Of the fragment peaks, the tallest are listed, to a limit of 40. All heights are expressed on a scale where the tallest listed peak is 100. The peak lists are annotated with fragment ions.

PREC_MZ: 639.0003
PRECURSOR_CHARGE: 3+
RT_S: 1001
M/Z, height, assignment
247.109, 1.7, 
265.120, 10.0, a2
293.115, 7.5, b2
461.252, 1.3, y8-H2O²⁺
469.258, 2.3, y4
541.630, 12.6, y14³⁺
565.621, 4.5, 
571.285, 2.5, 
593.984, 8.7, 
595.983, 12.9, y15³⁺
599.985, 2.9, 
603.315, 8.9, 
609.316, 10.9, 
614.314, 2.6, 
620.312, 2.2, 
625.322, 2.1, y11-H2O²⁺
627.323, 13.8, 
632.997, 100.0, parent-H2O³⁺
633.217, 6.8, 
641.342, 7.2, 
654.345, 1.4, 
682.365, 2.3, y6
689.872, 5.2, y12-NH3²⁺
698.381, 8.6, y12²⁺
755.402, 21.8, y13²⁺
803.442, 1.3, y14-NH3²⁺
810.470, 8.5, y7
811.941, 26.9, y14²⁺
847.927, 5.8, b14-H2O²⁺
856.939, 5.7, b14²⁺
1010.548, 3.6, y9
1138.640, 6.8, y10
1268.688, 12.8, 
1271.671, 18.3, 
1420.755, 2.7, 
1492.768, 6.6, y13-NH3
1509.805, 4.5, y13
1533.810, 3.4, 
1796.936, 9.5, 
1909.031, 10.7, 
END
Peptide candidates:
1. EYLNQEKAEKGREHIA (confidence 0.99)
Mods: none | Error: +10.2 ppm | From protein: Secretogranin-2 (Cadr_000007419, A0A5N4E709) | Location: 597-612 | Order not shown by the fragments: Q5-E6, A8-E9, G11-R12, E13-H14, I15-A16

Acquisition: Sample origin: Camelus dromedarius. The sample: run type: fraction series; material: supraoptic nucleus; setting: summer; extract: aqueous 2,5-dihydroxybenzoic acid extract, C18 HPLC fraction. The spectra come from peptides that were not subjected to protease digestion. Analysis was carried out on impact HD.